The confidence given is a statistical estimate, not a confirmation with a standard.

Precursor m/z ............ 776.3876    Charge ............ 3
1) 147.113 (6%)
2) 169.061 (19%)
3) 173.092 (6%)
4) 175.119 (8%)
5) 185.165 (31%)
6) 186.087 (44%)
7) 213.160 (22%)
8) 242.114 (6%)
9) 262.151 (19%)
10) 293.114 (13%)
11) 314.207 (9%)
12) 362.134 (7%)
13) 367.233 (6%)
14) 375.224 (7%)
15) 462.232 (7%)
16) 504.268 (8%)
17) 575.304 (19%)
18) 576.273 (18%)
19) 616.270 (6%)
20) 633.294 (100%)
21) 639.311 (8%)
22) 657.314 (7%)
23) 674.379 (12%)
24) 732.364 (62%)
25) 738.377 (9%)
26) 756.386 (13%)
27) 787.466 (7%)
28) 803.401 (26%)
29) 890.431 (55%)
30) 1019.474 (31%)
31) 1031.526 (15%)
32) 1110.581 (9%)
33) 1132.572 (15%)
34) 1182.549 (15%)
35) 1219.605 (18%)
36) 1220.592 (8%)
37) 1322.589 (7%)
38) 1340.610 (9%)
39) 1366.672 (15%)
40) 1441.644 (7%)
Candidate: APQSTPRNTVSQSISGDPEIDK
Match confidence: 45%
Could also be: VGGMAQPM(+15.99)GRAGAPKPMGRAGSAR, 10%
Matched peaks (top candidate): 738.377 = b7+; 504.268 = y4+; 375.224 = y3+; 147.113 = y1+

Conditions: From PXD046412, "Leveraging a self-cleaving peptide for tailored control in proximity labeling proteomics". Sample origin: Homo sapiens. Recorded for this sample: material: cells; extract: streptavidin pull-down of biotinylated proteins. Enzyme used for proteolysis: trypsin. Measured on Q Exactive HF. These are deconvoluted peaks, so an ion of higher charge, the precursor included, can appear at its 1+ m/z.